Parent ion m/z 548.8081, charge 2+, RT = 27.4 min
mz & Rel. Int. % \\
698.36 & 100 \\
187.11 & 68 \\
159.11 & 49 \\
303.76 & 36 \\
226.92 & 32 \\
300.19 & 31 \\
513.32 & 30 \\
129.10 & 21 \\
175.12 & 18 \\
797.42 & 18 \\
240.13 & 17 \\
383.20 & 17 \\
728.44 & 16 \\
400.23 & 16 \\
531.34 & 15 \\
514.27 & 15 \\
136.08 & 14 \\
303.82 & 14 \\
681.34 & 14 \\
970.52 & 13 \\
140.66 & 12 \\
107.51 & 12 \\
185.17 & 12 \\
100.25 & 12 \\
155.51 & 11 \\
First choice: SVIVPSNPQR, 99%
Intensity explained: 54%; Backbone bonds with an ion: 6 of 9; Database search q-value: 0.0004; Residues whose order the peaks leave open: S1-V2, P5-S6, P8-Q9
Fragment ions:
  175.12 y1+
  400.23 y3+
  514.27 y4+
  698.36 y6+
  797.42 y7+
  187.11 b2+
  300.19 b3+
  383.20 y3-NH3+
  159.11 a2+

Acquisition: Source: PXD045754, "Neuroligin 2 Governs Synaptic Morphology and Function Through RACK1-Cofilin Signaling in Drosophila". Organism(s): Drosophila melanogaster. Conditions of this sample: extract: affinity pull-down. Proteins were proteolysed with trypsin. The spectra come from Q Exactive, and fragmentation was by HCD.